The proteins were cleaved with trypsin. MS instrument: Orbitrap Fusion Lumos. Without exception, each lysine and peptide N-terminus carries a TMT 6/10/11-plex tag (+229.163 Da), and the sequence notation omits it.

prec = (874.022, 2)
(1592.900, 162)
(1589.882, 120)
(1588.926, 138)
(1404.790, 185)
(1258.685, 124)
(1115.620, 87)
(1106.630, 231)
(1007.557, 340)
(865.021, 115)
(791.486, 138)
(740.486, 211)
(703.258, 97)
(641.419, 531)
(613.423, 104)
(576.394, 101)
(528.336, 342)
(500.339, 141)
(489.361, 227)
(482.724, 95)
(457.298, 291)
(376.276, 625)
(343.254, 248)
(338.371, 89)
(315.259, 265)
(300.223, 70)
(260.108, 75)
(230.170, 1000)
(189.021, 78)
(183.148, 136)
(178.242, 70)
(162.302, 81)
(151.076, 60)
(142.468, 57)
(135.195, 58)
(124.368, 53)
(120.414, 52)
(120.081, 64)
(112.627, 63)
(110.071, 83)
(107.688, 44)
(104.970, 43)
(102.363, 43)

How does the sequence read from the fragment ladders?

Precursor (2+) at m/z 874.022: neutral mass 1746.029 Da.

The y ions, taken from the C-terminus, build up from water plus a proton (19.018):
y1 376.276: +357.258 = K(+229.16)
y2 489.361: +113.085 = L/I
y3 576.394: +87.033 = S
y5 791.486: +215.092 = a gap consistent with N + T, or Q + S
y7 1007.557: +216.071 = a gap consistent with D + T, or E + S
y8 1106.630: +99.073 = V
y? 1404.790: +298.160 = a gap (residues unknown)
Going from the last y ion to the whole peptide (MH+): 342.25 = L/I with the terminal +229.16

The b ions, taken from the N-terminus, build up from a proton (1.007):
b1 343.254: +342.247 = L/I with the terminal +229.16
b2 457.298: +114.044 = N
b3 528.336: +71.038 = A
b4 641.419: +113.083 = L/I
b5 740.486: +99.067 = V
b? 1258.685: +518.199 = a gap (residues unknown)
Last b ion to MH+ minus water: 470.34 = a gap consistent with K(+229.16) + L/I

Combined: LNALV[216.071][215.092]SLK. These steps give only the mass of each gap. Any L could be I.

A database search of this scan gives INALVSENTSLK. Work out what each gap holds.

SE weighs 216.075, for the gap of 216.071.
NT weighs 215.091, for the gap of 215.092.
Calculated mass 1746.029 Da; observed 1746.029 Da.

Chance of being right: 99%
Assignments: 230.17 [cleaved tag]; 376.28 [y1]; 641.42 [b4]; 528.34 [b3]; 1007.56 [y7]; 457.30 [b2]; 315.26 [a1]; 343.25 [b1]; 1106.63 [y8]; 489.36 [y2]; 740.49 [b5]; 1404.79 [y11]; 500.34 [a3]; 791.49 [y5]; 1258.69 [b10]; 865.02 [prec-H2O^2]; 613.42 [a4]; 576.39 [y3]